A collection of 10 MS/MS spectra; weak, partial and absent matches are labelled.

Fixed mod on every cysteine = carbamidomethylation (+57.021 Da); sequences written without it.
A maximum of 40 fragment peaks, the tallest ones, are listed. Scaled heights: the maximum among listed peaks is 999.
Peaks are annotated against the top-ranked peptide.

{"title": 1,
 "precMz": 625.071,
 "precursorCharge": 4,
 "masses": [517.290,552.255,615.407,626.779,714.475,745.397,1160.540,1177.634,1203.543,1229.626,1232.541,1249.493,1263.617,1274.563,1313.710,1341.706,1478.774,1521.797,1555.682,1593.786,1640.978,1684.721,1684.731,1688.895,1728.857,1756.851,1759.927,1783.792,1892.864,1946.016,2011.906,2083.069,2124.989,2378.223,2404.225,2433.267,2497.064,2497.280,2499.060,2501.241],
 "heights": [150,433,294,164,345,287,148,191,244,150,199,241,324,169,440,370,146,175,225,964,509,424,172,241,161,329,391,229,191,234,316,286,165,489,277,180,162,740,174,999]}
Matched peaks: b5 (552.255), y5 (615.407), y6 (714.475), b13 (1555.682), b14 (1684.731), y14 (1688.895), y15 (1759.927), b15 (1783.792), y16 (1946.016), b17 (2011.906), y17 (2083.069), b18 (2124.989)
Candidate peptides: {"M(+15.99)T(-18.01)ALHWATEHNHQEVVELLIK": 0.75}

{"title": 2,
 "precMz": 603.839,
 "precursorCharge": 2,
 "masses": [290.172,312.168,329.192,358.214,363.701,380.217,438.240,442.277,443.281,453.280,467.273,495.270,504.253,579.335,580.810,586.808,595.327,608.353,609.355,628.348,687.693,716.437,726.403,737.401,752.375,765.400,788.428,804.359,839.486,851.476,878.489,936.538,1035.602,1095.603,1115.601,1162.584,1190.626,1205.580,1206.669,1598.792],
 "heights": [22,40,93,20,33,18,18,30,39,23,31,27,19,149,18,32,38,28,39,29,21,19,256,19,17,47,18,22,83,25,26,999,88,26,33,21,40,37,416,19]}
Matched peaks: y5++ (290.172), y3-NH3 (312.168), y3 (329.192), int. PIF (358.214), y6++ (363.701), y4 (442.277), int. PIFH (495.270), y5 (579.335), precursor-NH3++ (595.327), int. PIFHI (608.353), b6 (628.348), y6 (726.403), b7 (765.400), y7 (839.486), b8 (878.489), y8 (936.538), y9 (1035.602), precursor (1206.669)
Candidate peptides: {"GNVPIFHIPGR": 0.99}

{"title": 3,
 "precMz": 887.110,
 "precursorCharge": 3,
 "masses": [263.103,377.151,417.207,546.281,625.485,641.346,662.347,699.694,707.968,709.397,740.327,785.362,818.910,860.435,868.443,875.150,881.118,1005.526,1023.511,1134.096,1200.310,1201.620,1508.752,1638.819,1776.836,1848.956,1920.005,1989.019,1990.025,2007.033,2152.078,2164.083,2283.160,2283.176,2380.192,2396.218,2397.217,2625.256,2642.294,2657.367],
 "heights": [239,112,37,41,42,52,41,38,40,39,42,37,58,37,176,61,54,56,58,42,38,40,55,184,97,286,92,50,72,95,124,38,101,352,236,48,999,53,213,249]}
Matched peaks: y2 (263.103), y3 (377.151), y6 (740.327), b13++ (818.910), b14++ (868.443), y9 (1023.511), b12 (1508.752), y14 (1638.819), b15 (1848.956), b16 (1920.005), b17-H2O (1989.019), b17-NH3 (1990.025), b17 (2007.033), b18-H2O (2152.078), b19 (2283.176), b20-NH3 (2380.192), b20 (2397.217)
Candidate peptides: {"QRLEEEHVTCLLQVLASYINPM(+15.99)": 0.90}

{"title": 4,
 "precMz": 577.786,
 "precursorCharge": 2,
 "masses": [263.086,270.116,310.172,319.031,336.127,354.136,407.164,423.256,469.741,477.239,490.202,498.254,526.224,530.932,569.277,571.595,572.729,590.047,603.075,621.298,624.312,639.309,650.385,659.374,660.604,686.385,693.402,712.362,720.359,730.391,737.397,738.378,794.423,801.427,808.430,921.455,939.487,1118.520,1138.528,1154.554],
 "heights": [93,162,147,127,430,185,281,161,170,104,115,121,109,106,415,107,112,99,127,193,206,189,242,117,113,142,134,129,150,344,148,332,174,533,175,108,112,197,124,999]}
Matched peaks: y2 (270.116), b3-H2O (336.127), b3 (354.136), b4-H2O (407.164), y8++ (469.741), b5 (526.224), precursor-NH3++ (569.277), b6-H2O (621.298), b6 (639.309), b7-H2O (720.359), y6 (730.391), b7 (738.378), y7 (801.427), y8-NH3 (921.455), precursor (1154.554)
Candidate peptides: {"ESHATLVFHN": 0.99}

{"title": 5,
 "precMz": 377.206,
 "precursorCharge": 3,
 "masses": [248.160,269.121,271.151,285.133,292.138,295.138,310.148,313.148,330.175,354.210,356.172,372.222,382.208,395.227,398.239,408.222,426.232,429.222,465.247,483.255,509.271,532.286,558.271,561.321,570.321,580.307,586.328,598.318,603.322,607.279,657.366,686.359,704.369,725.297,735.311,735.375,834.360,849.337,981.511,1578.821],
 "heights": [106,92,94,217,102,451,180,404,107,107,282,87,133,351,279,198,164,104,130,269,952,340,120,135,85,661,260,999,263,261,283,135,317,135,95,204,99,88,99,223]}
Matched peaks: y2 (248.160), int. HF (285.133), int. TAH-H2O (292.138), b3-H2O (295.138), int. TAH (310.148), b3 (313.148), int. AHF (356.172), y3 (395.227), a4 (398.239), b4-H2O (408.222), b4 (426.232), b5-H2O (509.271), y4 (532.286), a6 (570.321), b6-H2O (580.307), b6 (598.318), y5 (603.322), y6-H2O (686.359), y6 (704.369), b7 (735.375)
Candidate peptides: {"QT(-18.01)TITAHFTK": 0.45, "QTT(-18.01)ITAHFTK": 0.45}
The doubt is over which residue is modified.

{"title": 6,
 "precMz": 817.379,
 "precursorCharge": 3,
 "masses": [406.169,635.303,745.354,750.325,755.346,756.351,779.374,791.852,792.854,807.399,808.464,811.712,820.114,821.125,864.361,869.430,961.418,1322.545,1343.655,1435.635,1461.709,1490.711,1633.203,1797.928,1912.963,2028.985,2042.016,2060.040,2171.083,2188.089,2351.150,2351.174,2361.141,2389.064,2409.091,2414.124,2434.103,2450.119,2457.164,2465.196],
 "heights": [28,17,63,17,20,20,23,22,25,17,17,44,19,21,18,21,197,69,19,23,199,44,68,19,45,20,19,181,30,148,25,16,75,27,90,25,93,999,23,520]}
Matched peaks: y5 (635.303), b13++ (745.354), y6 (750.325), b7 (755.346), y13++ (791.852), y7 (864.361), y8 (961.418), y11 (1322.545), y12 (1435.635), precursor (2450.119)
Candidate peptides: {"DNFHGLAIFLDT(-18.01)YPNDETTER": 0.25, "DNFHGLAIFLD(-18.01)TYPNDETTER": 0.15}
The doubt is over which residue is modified.

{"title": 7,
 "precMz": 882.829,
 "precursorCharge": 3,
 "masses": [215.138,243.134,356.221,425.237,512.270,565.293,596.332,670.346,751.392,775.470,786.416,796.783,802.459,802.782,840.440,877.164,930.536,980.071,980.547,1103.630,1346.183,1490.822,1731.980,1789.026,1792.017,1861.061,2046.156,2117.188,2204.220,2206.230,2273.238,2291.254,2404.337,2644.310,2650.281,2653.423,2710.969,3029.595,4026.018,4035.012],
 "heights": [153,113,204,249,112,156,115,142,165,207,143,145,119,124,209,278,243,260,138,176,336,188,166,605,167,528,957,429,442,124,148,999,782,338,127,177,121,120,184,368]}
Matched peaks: a2 (215.138), b2 (243.134), b3 (356.221), b4-H2O (425.237), b5-H2O (512.270), b7-H2O (670.346), y6 (775.470), b9-H2O (840.440), precursor-NH3+++ (877.164), y16++ (930.536), y17++ (980.071), y12 (1490.822), y14 (1731.980), y15 (1789.026), y18 (2046.156), y19 (2117.188), y20 (2204.220), y21-H2O (2273.238), y21 (2291.254), y22 (2404.337)
Candidate peptides: {"EIISSASVAGLKPYVENIW(+31.99)ALLLK": 0.35}

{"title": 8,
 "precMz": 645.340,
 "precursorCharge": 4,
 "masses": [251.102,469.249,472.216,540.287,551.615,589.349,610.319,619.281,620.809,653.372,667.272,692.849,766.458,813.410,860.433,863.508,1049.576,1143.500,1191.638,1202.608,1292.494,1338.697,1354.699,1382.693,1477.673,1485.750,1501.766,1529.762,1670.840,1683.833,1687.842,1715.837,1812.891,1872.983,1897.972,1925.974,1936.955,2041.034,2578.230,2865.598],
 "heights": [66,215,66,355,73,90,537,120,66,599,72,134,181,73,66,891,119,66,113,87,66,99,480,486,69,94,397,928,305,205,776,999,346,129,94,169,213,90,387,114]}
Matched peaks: y4 (469.249), b4 (472.216), y5 (540.287), b10++ (610.319), b5 (619.281), y6 (653.372), y7 (766.458), y8 (863.508), b10-NH3 (1202.608), a11 (1354.699), b11 (1382.693), a12 (1501.766), b12 (1529.762), a13 (1687.842), b13 (1715.837), b14 (1812.891), a15 (1897.972), b15 (1925.974)
Candidate peptides: {"REEGFPIRPHYFWPLLAGHQK": 0.99}

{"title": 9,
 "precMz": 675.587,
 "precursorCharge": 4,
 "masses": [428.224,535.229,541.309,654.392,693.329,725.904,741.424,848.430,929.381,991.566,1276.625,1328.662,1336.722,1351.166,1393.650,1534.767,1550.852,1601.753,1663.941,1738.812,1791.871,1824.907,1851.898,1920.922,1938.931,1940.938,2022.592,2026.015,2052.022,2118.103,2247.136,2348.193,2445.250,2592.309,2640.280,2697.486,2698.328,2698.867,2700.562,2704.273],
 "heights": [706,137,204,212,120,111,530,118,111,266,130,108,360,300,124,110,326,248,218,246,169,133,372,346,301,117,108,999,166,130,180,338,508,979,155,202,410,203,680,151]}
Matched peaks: y4 (535.229), y7 (848.430), b7 (929.381), y21++ (1276.625), b11 (1393.650), b13 (1601.753), b14 (1738.812), b15 (1851.898), b16-H2O (1920.922), b16 (1938.931), b17 (2052.022)
Candidate peptides: {"FPTECFFLTLHAHHLSILP(+15.99)SCR": 0.40}

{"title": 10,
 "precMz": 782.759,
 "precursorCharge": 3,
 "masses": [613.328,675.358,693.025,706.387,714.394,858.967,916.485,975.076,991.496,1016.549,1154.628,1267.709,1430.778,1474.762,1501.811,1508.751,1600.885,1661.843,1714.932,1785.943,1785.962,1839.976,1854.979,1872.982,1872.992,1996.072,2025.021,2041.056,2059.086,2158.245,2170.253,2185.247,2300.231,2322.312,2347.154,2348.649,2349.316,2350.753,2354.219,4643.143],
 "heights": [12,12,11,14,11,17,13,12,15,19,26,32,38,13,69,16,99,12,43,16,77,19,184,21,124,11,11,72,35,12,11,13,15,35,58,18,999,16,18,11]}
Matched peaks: b7 (706.387), y9 (916.485), b11 (1154.628), b12 (1267.709), b13 (1430.778), b14 (1501.811), b15 (1600.885), b16 (1714.932), b17 (1785.962), b18-H2O (1854.979), b18 (1872.992), b19-H2O (2041.056), b19 (2059.086)
Candidate peptides: {"VLHADVAPTHILYAVNASWVGL": 0.90}

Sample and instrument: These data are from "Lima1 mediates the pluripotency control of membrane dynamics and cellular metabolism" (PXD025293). This one is from Mus musculus. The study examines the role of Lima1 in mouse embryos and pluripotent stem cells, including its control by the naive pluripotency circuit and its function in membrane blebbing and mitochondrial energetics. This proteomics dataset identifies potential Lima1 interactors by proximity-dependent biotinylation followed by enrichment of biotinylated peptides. The protease here was trypsin. These spectra were measured on timsTOF Pro. Note that fragments of known charge are reported as if singly charged.